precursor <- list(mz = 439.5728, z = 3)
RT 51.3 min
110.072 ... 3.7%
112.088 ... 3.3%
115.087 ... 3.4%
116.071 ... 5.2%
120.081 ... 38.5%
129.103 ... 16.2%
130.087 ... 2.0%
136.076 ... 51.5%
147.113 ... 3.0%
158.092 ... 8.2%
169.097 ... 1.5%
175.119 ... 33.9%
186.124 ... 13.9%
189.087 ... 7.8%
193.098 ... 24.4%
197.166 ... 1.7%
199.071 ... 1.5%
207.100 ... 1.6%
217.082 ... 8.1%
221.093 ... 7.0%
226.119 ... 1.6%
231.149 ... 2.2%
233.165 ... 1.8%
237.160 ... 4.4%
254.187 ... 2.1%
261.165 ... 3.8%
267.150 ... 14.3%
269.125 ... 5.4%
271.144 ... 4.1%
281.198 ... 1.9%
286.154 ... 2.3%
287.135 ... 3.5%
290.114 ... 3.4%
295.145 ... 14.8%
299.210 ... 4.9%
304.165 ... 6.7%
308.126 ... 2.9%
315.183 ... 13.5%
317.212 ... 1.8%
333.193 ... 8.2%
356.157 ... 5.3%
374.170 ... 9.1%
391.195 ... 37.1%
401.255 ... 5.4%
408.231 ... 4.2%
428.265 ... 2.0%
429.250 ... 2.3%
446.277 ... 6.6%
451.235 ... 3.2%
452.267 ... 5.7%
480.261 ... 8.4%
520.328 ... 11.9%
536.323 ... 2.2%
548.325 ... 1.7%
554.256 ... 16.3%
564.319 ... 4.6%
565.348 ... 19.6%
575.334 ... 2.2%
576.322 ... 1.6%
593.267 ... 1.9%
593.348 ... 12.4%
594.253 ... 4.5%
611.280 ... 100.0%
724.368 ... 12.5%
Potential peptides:
- GKFFLIGYSER (near certain)
Modifications: none | Elemental formula: C63H93N15O16 | Monoisotopic mass: 1315.6925 Da | Error: +3.1 ppm | Share of listed intensity explained: 82% | Bonds covered: 9 of 10 | Precursor neutral mass: 1315.697 Da
Assigned peaks:
110.072 ... 3.7% (n/a)
112.088 ... 3.3% (imm R-NH3)
115.087 ... 3.4% (n/a)
116.071 ... 5.2% (n/a)
120.081 ... 38.5% (imm F)
129.103 ... 16.2% (n/a)
130.087 ... 2.0% (n/a)
136.076 ... 51.5% (imm Y)
147.113 ... 3.0% (n/a)
158.092 ... 8.2% (y1-NH3)
169.097 ... 1.5% (b2-NH3)
175.119 ... 33.9% (y1)
186.124 ... 13.9% (b2)
189.087 ... 7.8% (int. SE-CO)
193.098 ... 24.4% (int. GY-CO)
197.166 ... 1.7% (n/a)
199.071 ... 1.5% (int. SE-H2O)
207.100 ... 1.6% (n/a)
217.082 ... 8.1% (int. SE)
221.093 ... 7.0% (int. GY)
226.119 ... 1.6% (n/a)
231.149 ... 2.2% (n/a)
233.165 ... 1.8% (n/a)
237.160 ... 4.4% (n/a)
254.187 ... 2.1% (n/a)
261.165 ... 3.8% (n/a)
267.150 ... 14.3% (int. FF-CO)
269.125 ... 5.4% (n/a)
271.144 ... 4.1% (n/a)
281.198 ... 1.9% (n/a)
286.154 ... 2.3% (y2-H2O)
287.135 ... 3.5% (y2-NH3)
290.114 ... 3.4% (int. GYS-H2O)
295.145 ... 14.8% (int. FF)
299.210 ... 4.9% (n/a)
304.165 ... 6.7% (y2)
308.126 ... 2.9% (int. GYS)
315.183 ... 13.5% (b3-H2O)
317.212 ... 1.8% (n/a)
333.193 ... 8.2% (b3)
356.157 ... 5.3% (n/a)
374.170 ... 9.1% (y3-NH3)
391.195 ... 37.1% (y3)
401.255 ... 5.4% (n/a)
408.231 ... 4.2% (int. FFL)
428.265 ... 2.0% (n/a)
429.250 ... 2.3% (n/a)
446.277 ... 6.6% (n/a)
451.235 ... 3.2% (n/a)
452.267 ... 5.7% (a4)
480.261 ... 8.4% (b4)
520.328 ... 11.9% (n/a)
536.323 ... 2.2% (int. KFFL)
548.325 ... 1.7% (n/a)
554.256 ... 16.3% (y4)
564.319 ... 4.6% (n/a)
565.348 ... 19.6% (a5)
575.334 ... 2.2% (b5-H2O)
576.322 ... 1.6% (b5-NH3)
593.267 ... 1.9% (y5-H2O)
593.348 ... 12.4% (b5)
594.253 ... 4.5% (y5-NH3)
611.280 ... 100.0% (y5)
724.368 ... 12.5% (y6)

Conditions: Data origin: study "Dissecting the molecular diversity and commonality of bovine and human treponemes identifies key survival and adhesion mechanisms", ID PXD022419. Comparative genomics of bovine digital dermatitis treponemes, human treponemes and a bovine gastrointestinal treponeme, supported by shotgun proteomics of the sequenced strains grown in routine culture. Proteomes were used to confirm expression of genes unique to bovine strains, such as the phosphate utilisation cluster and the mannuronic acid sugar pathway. Sample details: material: cell pellet. The protein sample was treated with trypsin for digestion. Tandem mass spectra were obtained on Q Exactive.